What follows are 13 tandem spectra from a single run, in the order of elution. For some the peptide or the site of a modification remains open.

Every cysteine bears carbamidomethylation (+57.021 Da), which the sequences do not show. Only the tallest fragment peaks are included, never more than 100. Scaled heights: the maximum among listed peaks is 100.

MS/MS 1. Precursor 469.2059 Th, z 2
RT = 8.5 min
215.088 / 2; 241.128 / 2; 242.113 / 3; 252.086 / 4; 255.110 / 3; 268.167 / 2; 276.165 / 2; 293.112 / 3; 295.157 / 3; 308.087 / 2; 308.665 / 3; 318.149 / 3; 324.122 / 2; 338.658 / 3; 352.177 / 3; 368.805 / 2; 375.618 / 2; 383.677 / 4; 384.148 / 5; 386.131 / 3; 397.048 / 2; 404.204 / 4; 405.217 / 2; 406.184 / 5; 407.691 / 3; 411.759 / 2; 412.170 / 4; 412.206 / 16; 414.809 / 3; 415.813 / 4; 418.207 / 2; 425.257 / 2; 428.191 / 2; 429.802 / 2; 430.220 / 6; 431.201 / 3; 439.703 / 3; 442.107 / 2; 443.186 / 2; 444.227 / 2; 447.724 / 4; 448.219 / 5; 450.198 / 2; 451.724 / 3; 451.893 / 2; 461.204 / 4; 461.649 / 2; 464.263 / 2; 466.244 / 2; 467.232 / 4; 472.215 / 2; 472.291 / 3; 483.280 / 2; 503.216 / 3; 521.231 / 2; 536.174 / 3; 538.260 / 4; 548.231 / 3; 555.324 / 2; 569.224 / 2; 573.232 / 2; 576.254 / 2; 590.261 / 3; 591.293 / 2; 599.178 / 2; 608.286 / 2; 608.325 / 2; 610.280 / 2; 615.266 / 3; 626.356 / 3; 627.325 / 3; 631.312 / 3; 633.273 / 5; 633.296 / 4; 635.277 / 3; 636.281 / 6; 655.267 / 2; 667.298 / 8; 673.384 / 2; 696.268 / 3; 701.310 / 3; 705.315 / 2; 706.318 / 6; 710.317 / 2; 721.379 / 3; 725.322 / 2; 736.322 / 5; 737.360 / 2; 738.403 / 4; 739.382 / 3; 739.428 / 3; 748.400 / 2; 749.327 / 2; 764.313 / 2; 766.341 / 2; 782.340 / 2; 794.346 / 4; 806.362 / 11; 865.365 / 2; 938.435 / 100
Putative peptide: MTDAQDTR
ID confidence: good
Peak assignments: y2 at 276.165 | y6 at 705.315 | y7 at 806.362 | b2-H2O at 215.088

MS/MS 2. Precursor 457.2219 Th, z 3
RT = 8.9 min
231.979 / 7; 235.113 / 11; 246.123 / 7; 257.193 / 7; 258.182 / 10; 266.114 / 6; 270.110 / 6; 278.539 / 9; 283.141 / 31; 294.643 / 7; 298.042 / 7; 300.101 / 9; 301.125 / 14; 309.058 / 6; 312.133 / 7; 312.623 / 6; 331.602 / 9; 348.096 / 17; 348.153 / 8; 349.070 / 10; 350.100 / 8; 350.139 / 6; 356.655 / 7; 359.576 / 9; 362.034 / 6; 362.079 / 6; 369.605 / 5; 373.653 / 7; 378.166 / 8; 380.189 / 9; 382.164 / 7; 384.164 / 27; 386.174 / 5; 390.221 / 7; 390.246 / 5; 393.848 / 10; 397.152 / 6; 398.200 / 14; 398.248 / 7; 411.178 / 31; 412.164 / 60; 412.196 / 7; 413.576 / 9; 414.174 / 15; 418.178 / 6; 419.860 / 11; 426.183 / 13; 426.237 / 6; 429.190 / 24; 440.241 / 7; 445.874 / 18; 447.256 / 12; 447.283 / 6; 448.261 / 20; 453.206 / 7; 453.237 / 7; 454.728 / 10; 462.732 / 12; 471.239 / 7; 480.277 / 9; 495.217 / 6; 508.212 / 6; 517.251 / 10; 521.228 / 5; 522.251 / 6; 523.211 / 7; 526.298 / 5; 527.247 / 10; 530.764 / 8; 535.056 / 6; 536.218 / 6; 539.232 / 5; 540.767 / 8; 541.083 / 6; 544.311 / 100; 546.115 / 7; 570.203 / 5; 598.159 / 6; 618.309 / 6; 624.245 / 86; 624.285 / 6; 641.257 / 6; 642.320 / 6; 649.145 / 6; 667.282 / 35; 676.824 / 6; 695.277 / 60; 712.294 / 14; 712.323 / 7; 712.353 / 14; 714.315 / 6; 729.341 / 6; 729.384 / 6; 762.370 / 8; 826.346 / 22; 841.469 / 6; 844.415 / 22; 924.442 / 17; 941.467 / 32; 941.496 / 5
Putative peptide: QYHPDANPGDKK
ID confidence: firm
Peak assignments: y4 at 447.256 | y5 at 544.311 | y7 at 729.384 | y8 at 844.415 | y9 at 941.467 | y9++ at 471.239 | b3 at 429.190 | b5 at 641.257 | b6 at 712.294 | b6++ at 356.655 | b7 at 826.346 | y2-NH3 at 258.182 | y5-H2O at 526.298 | y7-NH3 at 712.353 | y9-NH3 at 924.442 | y9-NH3++ at 462.732 | y10-H2O++ at 530.764 | b3-H2O at 411.178 | b3-NH3 at 412.164 | b5-NH3 at 624.245 | b5-H2O++ at 312.133 | b5-NH3++ at 312.623 | b6-NH3 at 695.277 | b8-H2O++ at 453.206 | b10-H2O++ at 539.232 | internal-PGD at 270.110 | internal-ANP at 283.141 | internal-PGDK at 398.200 | internal-PDANP at 495.217

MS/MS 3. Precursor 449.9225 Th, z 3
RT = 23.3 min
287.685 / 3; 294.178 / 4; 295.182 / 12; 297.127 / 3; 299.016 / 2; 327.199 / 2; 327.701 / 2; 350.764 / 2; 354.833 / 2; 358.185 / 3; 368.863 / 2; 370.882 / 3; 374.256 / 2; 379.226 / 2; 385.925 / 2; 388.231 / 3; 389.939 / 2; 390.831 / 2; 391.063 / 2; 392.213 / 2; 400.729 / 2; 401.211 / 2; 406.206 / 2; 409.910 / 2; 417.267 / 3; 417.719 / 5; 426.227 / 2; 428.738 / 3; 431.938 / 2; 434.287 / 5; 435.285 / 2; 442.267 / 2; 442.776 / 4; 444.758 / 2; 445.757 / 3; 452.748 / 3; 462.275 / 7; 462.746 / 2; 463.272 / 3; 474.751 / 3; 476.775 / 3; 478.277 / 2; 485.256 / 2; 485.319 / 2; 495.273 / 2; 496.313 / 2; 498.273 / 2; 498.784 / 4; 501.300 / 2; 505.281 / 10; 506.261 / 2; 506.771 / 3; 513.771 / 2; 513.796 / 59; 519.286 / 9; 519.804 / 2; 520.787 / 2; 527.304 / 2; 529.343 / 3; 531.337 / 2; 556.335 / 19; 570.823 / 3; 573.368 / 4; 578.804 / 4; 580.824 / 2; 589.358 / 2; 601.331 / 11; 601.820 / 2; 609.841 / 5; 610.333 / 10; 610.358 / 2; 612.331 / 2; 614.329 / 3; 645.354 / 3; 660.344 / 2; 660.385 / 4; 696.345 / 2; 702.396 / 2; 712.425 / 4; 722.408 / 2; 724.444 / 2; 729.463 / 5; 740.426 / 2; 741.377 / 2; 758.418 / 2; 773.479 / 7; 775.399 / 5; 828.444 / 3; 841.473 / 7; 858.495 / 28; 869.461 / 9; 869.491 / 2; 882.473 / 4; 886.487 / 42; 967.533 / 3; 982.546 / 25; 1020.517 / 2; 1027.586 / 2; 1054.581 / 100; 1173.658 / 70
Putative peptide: RLFRPSEPAFK
ID confidence: firm
Peak assignments: y2 at 294.178 | y4 at 462.275 | y7 at 775.399 | b3 at 417.267 | b4 at 573.368 | b6++ at 379.226 | b7 at 886.487 | b9 at 1054.581 | b10++ at 601.331 | y6-H2O at 660.344 | y10-H2O at 1173.658 | b4-NH3 at 556.335 | b5-NH3++ at 327.199 | b6-NH3 at 740.426 | b7-NH3 at 869.461 | b9-NH3++ at 519.286 | a7 at 858.495

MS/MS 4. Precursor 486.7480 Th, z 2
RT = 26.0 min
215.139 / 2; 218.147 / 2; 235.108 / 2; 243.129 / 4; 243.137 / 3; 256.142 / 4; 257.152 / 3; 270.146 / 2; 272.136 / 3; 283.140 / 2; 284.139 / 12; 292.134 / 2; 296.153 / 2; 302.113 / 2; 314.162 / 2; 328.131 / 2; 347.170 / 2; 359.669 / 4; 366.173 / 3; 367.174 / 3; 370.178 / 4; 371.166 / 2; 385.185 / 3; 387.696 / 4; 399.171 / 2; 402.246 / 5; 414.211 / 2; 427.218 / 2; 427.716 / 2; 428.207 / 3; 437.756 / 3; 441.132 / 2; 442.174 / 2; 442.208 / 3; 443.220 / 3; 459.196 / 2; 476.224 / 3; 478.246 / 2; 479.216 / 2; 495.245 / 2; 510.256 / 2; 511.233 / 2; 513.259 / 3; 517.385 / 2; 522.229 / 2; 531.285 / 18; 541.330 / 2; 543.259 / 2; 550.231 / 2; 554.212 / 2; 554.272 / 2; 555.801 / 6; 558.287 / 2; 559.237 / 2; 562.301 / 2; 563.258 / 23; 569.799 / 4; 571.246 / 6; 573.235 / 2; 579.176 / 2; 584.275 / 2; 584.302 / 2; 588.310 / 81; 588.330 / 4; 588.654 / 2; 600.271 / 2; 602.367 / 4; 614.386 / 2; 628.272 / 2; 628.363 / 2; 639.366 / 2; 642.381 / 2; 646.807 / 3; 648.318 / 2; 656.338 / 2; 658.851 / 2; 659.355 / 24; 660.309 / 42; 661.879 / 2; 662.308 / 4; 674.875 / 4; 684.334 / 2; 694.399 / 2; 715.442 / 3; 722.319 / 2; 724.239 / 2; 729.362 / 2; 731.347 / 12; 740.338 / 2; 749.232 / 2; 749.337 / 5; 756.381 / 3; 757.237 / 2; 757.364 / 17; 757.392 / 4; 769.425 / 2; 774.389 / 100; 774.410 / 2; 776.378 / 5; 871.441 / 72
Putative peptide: TPWGEINR
ID confidence: firm
Peak assignments: y3 at 402.246 | y4 at 531.285 | y5 at 588.310 | y6 at 774.389 | y6++ at 387.696 | y7 at 871.441 | b3 at 385.185 | b4 at 442.208 | b5 at 571.246 | b6 at 684.334 | y2-NH3 at 272.136 | y6-H2O at 756.381 | y6-NH3 at 757.364 | y7-H2O++ at 427.218 | y7-NH3++ at 427.716 | b3-H2O at 367.174 | a4 at 414.211 | a5 at 543.259 | a6 at 656.338 | internal-PW-CO at 256.142 | internal-PW at 284.139
Probably co-isolated: ELAPSWDR (2+), giving y3 at 476.224 | y4 at 563.258 | y5 at 660.309 | y6 at 731.347

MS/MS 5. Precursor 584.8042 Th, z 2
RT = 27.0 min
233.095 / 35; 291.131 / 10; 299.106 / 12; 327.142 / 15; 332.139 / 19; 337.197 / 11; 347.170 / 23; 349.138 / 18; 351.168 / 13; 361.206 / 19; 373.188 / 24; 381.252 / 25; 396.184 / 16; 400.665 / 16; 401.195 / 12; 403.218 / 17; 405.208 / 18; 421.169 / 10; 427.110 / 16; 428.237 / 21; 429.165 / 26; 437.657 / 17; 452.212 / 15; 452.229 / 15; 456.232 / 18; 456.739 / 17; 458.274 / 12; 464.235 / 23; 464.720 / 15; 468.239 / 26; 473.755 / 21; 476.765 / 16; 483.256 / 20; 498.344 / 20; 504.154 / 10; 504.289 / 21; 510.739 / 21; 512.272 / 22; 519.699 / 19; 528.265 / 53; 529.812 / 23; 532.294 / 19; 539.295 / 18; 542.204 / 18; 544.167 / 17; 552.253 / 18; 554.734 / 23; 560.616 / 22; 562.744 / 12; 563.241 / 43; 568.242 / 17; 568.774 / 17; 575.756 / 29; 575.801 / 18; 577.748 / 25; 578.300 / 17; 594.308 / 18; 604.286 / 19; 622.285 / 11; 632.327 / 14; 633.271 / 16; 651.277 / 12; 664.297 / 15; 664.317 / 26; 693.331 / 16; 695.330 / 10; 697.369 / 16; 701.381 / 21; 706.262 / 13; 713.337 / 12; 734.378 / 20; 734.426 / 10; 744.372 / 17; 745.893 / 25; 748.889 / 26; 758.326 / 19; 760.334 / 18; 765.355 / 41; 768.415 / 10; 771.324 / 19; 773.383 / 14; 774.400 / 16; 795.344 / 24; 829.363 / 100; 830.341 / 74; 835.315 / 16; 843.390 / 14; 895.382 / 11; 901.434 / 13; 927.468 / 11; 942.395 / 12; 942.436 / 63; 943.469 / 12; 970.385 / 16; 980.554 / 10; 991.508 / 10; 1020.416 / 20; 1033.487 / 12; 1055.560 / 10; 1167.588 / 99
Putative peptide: ILITEM(ox)GGYR
ID confidence: good
Peak assignments: y4 at 452.229 | y7 at 829.363 | y8 at 942.436 | y9++ at 528.265 | b7 at 774.400 | y7-CH4SO at 765.355 | precursor-H2O++ at 575.801

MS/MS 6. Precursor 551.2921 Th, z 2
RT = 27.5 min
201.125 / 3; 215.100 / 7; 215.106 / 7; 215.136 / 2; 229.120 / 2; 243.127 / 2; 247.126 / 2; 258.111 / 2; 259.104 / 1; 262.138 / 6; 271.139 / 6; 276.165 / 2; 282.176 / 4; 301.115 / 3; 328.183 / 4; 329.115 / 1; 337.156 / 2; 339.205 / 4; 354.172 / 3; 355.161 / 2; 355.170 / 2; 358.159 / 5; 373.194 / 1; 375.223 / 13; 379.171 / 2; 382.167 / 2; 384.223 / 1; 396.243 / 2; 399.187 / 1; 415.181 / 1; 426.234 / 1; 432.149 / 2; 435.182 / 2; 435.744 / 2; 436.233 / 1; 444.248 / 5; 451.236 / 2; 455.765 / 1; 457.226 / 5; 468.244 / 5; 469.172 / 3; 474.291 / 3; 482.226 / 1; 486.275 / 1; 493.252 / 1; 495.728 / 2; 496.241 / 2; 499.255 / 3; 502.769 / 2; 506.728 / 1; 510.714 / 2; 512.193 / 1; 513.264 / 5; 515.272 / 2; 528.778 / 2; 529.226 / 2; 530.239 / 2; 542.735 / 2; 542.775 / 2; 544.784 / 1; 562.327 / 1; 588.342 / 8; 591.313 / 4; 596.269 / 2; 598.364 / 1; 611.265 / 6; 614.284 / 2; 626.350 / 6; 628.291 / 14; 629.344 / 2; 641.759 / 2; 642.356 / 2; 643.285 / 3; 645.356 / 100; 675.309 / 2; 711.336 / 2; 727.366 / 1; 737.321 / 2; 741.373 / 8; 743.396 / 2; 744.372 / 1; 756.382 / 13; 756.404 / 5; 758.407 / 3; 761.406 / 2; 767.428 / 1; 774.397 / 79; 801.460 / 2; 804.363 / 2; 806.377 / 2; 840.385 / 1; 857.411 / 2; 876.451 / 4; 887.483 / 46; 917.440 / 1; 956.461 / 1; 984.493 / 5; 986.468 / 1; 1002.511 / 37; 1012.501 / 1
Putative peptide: VDLEGNVIDK
ID confidence: firm
Peak assignments: y2 at 262.138 | y3 at 375.223 | y4 at 474.291 | y5 at 588.342 | y6 at 645.356 | y7 at 774.397 | y8 at 887.483 | y8++ at 444.248 | y9 at 1002.511 | b2 at 215.100 | b3 at 328.183 | b4 at 457.226 | b6 at 628.291 | b7 at 727.366 | y7-H2O at 756.382 | y9-H2O at 984.493 | y9-NH3++ at 493.252 | b5-H2O at 496.241 | b6-NH3 at 611.265 | precursor-NH3++ at 542.775 | internal-DL-CO at 201.125 | internal-DL at 229.120 | internal-GNV at 271.139 | internal-EGN at 301.115 | internal-DLE at 358.159 | internal-GNVI at 384.223 | internal-DLEG at 415.181

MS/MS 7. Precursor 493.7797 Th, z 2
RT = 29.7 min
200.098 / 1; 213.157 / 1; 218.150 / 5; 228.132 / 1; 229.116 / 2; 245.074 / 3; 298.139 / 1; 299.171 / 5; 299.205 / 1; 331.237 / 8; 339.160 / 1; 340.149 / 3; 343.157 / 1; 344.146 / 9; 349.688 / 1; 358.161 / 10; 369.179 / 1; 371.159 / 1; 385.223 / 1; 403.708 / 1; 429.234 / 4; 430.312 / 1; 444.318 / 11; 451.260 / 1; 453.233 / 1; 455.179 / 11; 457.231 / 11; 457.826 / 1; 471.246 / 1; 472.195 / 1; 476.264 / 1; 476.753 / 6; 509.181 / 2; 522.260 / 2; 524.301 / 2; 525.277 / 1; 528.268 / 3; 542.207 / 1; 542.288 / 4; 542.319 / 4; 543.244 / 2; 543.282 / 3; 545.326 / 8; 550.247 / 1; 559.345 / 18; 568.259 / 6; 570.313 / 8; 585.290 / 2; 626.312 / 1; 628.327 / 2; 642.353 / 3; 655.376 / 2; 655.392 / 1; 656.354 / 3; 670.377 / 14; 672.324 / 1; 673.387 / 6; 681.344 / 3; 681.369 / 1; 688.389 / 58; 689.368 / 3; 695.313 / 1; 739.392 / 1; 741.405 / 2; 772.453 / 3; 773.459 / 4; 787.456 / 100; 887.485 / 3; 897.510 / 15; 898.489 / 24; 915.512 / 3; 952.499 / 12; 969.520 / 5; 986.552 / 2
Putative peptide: AQVEDLLAK
ID confidence: firm
Peak assignments: y2 at 218.150 | y3 at 331.237 | y4 at 444.318 | y5 at 559.345 | y6 at 688.389 | y7 at 787.456 | y8 at 915.512 | b3 at 299.171 | b5 at 543.244 | y5-NH3 at 542.319 | y6-H2O at 670.377 | y7-H2O++ at 385.223 | y8-H2O at 897.510 | y8-NH3 at 898.489 | precursor at 986.552 | internal-QV at 228.132 | internal-VE at 229.116 | internal-EDL-H2O at 340.149 | internal-VED at 344.146 | internal-EDL at 358.161 | internal-VEDL at 457.231 | internal-EDLL at 471.246
Probably co-isolated: TDVQDIIGK (2+), giving y5 at 545.326 | b6 at 672.324 | y6 at 673.387 | y7 at 772.453 | y8 at 887.485

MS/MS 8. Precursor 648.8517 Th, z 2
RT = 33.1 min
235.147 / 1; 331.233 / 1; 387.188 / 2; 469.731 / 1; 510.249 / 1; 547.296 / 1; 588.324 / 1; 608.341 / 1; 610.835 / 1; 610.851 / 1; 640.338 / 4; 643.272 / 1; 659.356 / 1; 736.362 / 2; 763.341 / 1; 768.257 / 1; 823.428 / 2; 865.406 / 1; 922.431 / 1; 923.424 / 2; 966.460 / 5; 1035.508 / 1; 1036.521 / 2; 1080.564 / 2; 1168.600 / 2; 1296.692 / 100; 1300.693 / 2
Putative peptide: RFGFVETELAK
ID confidence: tentative
Peak assignments: y3 at 331.233 | b8 at 966.460 | precursor-NH3++ at 640.338 | precursor at 1296.692
Probably co-isolated: VYLGESFTEPR (2+), giving y6 at 736.362 | y7 at 865.406 | y8 at 922.431 | y9 at 1035.508

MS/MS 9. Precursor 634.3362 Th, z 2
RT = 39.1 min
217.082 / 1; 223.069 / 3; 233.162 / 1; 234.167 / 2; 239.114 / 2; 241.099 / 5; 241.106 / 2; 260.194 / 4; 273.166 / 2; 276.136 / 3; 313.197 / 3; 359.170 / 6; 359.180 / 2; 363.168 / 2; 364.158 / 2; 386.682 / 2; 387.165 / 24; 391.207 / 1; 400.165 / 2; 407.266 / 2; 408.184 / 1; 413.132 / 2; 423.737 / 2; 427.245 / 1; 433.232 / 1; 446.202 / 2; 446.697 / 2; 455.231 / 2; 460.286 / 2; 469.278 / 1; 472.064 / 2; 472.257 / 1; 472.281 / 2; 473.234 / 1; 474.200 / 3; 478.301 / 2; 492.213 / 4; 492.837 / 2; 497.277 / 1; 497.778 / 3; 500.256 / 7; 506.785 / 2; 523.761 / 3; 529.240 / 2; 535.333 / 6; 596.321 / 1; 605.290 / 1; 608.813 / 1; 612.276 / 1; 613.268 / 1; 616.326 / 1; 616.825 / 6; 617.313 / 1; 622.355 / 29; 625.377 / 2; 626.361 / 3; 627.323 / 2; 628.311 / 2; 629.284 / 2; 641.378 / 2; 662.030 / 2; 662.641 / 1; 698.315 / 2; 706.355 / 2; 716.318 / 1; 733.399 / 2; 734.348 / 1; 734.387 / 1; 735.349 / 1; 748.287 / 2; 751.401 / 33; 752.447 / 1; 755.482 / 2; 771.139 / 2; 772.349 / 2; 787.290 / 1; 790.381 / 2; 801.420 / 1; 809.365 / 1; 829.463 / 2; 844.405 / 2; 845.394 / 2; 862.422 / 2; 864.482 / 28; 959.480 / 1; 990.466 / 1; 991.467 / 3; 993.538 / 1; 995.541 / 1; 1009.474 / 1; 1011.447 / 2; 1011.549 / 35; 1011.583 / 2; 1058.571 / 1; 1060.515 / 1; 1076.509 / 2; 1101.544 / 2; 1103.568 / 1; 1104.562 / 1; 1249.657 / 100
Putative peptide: QQFLESGAFLK
ID confidence: firm
Peak assignments: y2 at 260.194 | y3 at 407.266 | y4 at 478.301 | y6 at 622.355 | y7 at 751.401 | y8 at 864.482 | y9 at 1011.549 | b7 at 790.381 | y7-H2O at 733.399 | y8-H2O++ at 423.737 | y9-H2O at 993.538 | y9-H2O++ at 497.277 | b2-H2O at 239.114 | b3-NH3 at 387.165 | b4-NH3 at 500.256 | b5-H2O at 628.311 | b5-NH3 at 629.284 | b6-NH3 at 716.318 | b9-H2O at 990.466 | b9-NH3 at 991.467 | b10-H2O at 1103.568 | internal-ES at 217.082 | internal-QF at 276.136 | internal-SGAF at 363.168

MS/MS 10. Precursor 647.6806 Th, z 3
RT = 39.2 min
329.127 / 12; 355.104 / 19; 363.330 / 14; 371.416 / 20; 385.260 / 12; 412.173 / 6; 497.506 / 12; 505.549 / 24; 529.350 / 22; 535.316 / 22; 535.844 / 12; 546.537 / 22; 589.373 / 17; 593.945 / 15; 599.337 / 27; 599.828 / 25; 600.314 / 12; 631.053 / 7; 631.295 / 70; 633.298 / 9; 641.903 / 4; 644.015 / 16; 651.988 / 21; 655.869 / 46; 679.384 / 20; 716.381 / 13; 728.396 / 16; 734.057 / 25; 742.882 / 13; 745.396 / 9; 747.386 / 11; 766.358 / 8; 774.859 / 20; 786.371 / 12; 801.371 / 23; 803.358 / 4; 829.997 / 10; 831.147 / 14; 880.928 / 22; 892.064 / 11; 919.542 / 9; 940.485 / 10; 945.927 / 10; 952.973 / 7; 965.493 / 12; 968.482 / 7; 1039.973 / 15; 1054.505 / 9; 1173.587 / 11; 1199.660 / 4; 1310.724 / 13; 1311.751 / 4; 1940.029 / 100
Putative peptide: KLEQAHLVFMLPACGAR
ID confidence: tentative
Peak assignments: y6 at 631.295 | b8 at 919.542 | b10++ at 599.337 | b11 at 1310.724 | b11++ at 655.869

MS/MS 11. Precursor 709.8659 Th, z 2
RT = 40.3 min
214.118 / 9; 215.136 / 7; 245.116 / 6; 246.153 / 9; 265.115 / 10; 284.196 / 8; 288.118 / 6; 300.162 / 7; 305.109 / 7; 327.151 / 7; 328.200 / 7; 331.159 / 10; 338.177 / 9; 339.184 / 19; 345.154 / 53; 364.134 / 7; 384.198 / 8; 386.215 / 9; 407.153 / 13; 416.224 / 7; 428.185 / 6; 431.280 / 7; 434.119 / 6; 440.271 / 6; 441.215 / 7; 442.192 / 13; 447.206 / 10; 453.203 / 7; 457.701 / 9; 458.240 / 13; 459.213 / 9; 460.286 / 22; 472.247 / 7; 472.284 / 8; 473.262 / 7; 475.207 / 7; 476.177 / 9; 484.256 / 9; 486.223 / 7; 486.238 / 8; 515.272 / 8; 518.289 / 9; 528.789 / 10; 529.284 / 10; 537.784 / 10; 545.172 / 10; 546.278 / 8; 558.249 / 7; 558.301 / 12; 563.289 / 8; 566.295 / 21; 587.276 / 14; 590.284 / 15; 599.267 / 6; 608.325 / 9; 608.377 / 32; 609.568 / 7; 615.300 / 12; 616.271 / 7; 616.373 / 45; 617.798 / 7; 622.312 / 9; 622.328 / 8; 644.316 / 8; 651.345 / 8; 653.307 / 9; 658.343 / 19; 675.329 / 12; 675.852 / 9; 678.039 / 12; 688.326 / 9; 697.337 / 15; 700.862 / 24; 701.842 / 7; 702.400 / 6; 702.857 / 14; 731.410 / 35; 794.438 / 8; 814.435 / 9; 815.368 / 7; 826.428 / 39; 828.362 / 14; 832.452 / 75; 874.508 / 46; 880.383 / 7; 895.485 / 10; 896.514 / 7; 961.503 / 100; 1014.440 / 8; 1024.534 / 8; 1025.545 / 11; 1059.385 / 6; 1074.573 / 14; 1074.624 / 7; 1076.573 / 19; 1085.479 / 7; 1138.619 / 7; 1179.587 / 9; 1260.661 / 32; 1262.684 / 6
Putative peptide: TGWLETDGVTLAR
ID confidence: firm
Peak assignments: y2 at 246.153 | y4 at 460.286 | y6 at 616.373 | y7 at 731.410 | y8 at 832.452 | y9 at 961.503 | y10 at 1074.573 | y10++ at 537.784 | y11 at 1260.661 | b3 at 345.154 | b4 at 458.240 | b5 at 587.276 | b6 at 688.326 | y8-H2O at 814.435 | y9-H2O++ at 472.247 | y10-H2O++ at 528.789 | y10-NH3++ at 529.284 | y11-NH3++ at 622.312 | b3-H2O at 327.151 | precursor-H2O++ at 700.862

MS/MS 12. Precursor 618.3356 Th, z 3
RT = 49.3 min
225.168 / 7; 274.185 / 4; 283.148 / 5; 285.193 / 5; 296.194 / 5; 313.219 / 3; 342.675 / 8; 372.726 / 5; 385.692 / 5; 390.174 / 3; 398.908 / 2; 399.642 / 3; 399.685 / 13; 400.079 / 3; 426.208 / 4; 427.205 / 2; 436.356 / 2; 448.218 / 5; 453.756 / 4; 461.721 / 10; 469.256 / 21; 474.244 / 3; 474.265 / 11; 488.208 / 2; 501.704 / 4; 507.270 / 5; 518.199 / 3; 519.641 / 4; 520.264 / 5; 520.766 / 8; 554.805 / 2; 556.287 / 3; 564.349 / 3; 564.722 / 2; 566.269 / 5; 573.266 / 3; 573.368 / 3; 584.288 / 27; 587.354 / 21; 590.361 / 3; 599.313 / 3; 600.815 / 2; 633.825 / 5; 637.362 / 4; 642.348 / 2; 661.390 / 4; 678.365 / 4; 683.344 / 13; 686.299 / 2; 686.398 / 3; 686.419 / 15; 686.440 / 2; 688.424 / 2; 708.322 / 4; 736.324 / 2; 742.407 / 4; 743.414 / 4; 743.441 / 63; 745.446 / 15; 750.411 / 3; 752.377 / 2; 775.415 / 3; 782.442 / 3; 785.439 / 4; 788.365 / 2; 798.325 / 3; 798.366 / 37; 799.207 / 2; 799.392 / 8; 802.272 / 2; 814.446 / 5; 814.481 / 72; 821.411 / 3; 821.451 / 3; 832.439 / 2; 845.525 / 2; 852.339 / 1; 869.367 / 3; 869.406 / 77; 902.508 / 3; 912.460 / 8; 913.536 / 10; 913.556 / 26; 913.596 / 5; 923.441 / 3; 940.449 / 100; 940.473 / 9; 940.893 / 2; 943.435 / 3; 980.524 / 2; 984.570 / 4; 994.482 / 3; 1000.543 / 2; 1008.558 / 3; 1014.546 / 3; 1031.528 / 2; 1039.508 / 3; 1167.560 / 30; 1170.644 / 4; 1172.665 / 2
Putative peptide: RGSPADVDAAVAGVLEAVR
ID confidence: firm
Peak assignments: y2 at 274.185 | y4 at 474.265 | y5 at 587.354 | y6 at 686.419 | y7 at 743.441 | y8 at 814.481 | y9 at 913.556 | y10 at 984.570 | y12 at 1170.644 | b5 at 469.256 | b6 at 584.288 | b7 at 683.344 | b8 at 798.366 | b8++ at 399.685 | b9 at 869.406 | b10 at 940.449 | b11 at 1039.508 | b11++ at 520.264 | b13 at 1167.560 | b14++ at 633.825 | b3-H2O at 283.148 | b6-H2O at 566.269 | b9-H2O++ at 426.208 | b10-H2O++ at 461.721 | a6 at 556.287

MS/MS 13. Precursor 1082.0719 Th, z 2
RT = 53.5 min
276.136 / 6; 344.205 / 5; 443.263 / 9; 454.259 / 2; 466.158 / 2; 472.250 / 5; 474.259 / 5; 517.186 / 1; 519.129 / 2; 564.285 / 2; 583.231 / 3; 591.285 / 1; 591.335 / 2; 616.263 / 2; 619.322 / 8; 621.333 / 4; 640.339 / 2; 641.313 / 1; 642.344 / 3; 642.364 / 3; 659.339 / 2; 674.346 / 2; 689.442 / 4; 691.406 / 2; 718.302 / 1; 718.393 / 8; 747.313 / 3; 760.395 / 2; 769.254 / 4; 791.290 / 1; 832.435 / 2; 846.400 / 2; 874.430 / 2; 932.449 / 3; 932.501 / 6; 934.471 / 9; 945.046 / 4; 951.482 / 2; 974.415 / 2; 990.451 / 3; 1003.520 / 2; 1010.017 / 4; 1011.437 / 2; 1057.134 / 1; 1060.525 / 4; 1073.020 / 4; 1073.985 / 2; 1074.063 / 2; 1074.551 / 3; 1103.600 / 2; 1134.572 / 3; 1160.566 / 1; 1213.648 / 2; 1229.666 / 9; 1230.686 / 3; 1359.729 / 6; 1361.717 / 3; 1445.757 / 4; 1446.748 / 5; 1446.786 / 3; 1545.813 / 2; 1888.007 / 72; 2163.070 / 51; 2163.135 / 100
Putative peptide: FQPVFVSEPTVEDTVSILR
ID confidence: good
Peak assignments: y8 at 932.501 | y11 at 1229.666 | y13 at 1445.757 | y17 at 1888.007 | b2 at 276.136 | b4 at 472.250 | b5 at 619.322 | b6 at 718.393 | b8 at 934.471 | b11-H2O at 1213.648 | precursor at 2163.135 | internal-PVFV at 443.263 | internal-PVFVSE at 659.339 | y13 13C at 1446.748
Probably co-isolated: QEENVYNLAVATAETIGAGGR (2+), giving y8 at 760.395 | b8 at 990.451 | y11 at 1003.520 | b10 at 1160.566

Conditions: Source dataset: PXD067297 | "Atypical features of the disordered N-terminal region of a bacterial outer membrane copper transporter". Sample origin: Caulobacter vibrioides NA1000. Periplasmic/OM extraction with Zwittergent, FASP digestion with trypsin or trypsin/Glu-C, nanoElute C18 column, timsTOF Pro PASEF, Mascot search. Recorded for this sample: strain: NA1000; medium: PYE. The protease here was trypsin. What were the spectra measured on? timsTOF Pro.